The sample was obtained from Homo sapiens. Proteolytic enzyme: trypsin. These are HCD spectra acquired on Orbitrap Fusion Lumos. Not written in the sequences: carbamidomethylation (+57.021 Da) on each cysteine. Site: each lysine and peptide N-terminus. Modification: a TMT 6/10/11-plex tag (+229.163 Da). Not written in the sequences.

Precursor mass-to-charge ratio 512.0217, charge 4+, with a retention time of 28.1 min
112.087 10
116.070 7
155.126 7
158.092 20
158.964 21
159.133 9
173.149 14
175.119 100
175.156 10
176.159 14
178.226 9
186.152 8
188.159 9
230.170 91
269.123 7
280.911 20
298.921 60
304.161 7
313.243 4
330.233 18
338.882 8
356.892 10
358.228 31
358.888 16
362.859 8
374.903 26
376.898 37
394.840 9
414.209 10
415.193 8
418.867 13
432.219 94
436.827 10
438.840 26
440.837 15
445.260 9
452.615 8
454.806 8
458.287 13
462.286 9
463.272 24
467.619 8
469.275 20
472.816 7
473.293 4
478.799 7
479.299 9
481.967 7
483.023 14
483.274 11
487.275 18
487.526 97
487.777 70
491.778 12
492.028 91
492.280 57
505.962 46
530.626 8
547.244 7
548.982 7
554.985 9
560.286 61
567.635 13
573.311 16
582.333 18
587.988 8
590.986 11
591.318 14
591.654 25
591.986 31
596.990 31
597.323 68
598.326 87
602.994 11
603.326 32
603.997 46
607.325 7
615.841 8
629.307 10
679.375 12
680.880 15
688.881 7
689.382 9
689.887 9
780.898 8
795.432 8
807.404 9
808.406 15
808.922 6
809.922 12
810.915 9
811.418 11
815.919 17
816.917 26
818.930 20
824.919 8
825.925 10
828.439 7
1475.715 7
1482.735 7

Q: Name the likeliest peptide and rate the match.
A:
#1 QSDS(+79.97)KGKDQER (0.98)

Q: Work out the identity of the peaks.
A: 175.119 = y1; 304.161 = y2; 432.219 = y3; 547.244 = y4; 358.228 = b1; 445.260 = b2; 560.286 = b3; 158.092 = y1-NH3; 414.209 = y3-H2O; 415.193 = y3-NH3; 795.432 = y10-H3PO4 2+; 629.307 = b4-H3PO4; 330.233 = a1; 487.526 = parent-H3PO4 4+; 112.087 = imm. R-NH3; 230.170 = whole tag; 487.777 = parent-H3PO4 4+ iso1

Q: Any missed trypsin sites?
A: The peptide has 2, after K5 and K7.

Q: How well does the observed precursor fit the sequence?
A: The error is +0.9 ppm, given a calculated m/z of 512.0212.

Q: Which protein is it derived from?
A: Peptidyl-prolyl cis-trans isomerase G (PPIG, Q13427), residues 503 to 513.